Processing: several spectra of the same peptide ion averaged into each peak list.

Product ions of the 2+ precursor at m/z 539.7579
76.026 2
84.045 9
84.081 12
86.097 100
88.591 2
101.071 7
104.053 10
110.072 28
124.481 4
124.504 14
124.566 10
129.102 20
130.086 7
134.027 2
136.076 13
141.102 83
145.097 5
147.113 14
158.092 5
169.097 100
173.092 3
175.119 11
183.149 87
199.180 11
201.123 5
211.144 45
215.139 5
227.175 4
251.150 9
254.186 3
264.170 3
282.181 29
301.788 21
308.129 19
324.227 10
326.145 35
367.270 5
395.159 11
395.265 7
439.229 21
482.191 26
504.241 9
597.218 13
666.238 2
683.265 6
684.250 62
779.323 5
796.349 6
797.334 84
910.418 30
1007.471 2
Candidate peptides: {"APILSDSSCK(cm)": "99%"}
Mods: carboxymethylation on K10
Formula: C44H75N11O18S
Calculated mass: 1077.5012 Da
Backbone bonds with an ion: 8 of 9
Order taken from the database: C9-K10
Peak annotations: y2 (308.129) | y3 (395.159) | y4 (482.191) | y5 (597.218) | y6 (684.250) | y7 (797.334) | y8 (910.418) | y9 (1007.471) | y9(2+) (504.241) | b2 (169.097) | b3 (282.181) | b4 (395.265) | y6-H2O (666.238) | y7-H2O (779.323) | b3-H2O (264.170) | a2 (141.102) | a3 (254.186) | a4 (367.270) | internal PI-CO (183.149) | internal IL-CO (199.180) | internal LS (201.123) | internal PI (211.144) | internal IL (227.175) | internal PIL (324.227) | L/I immonium (86.097)

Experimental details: The sample was prepared from Escherichia coli. Peptide fragmentation: HCD.